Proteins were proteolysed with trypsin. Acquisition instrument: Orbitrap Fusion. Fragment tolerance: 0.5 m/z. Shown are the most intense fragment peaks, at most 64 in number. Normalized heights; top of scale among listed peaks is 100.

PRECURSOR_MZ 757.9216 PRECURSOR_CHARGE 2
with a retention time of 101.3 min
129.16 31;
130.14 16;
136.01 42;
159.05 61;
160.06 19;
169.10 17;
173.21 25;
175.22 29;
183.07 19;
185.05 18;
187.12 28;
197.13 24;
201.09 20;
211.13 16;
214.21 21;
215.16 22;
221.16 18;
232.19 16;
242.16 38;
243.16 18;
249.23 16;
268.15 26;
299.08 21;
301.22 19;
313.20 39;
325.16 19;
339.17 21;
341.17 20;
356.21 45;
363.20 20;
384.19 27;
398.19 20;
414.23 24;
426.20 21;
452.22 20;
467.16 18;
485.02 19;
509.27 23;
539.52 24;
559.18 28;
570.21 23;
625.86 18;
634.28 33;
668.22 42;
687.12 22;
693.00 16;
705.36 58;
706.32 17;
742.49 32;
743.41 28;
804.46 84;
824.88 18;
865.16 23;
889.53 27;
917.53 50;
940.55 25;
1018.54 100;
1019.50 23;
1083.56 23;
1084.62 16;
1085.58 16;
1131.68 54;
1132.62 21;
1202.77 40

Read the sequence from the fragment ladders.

Neutral mass 1513.829 Da (precursor m/z 757.9216, 2+).

y ladder (C-terminus first), start = water + proton (19.018):
y1 175.22: +156.20 = R
y2 232.19: +56.97 = G
y3 363.20: +131.01 = M
y 634.28: +271.08 = a gap consistent with D + R
y 705.36: +71.08 = A
y 804.46: +99.10 = V
y 917.53: +113.07 = L/I
y 1018.54: +101.01 = T
y 1131.68: +113.14 = L/I
y 1202.77: +71.09 = A
Subtract the last y ion from the whole peptide (MH+): 312.07 = a gap consistent with R + R

With a proton (1.007) as the starting point, the b ladder from the N-terminus reads:
b 129.16: +128.15 = a gap consistent with K/Q, or A + G
b 242.16: +113.00 = L/I
b 313.20: +71.04 = A
b 384.19: +70.99 = A

Together the steps give [128.15]LAALTLVA[271.08]MGR, with each open stretch written as its mass. Mass does not tell L from I, so L stands for either.

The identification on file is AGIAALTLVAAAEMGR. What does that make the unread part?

AG weighs 128.059, for the gap of 128.15.
AAE weighs 271.117, for the gap of 271.08.
Total: 1513.829 Da calculated, 1513.829 Da from the precursor.

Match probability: 99%
Peak labels: 175.22 y1, 232.19 y2, 363.20 y3, 634.28 y6, 705.36 y7, 804.46 y8, 917.53 y9, 1018.54 y10, 1131.68 y11, 1202.77 y12, 129.16 b2, 242.16 b3, 313.20 b4, 384.19 b5, 215.16 y2-NH3, 214.21 a3 or y2-H2O, 706.32 y7 iso1, 1019.50 y10 iso1, 1132.62 y11 iso1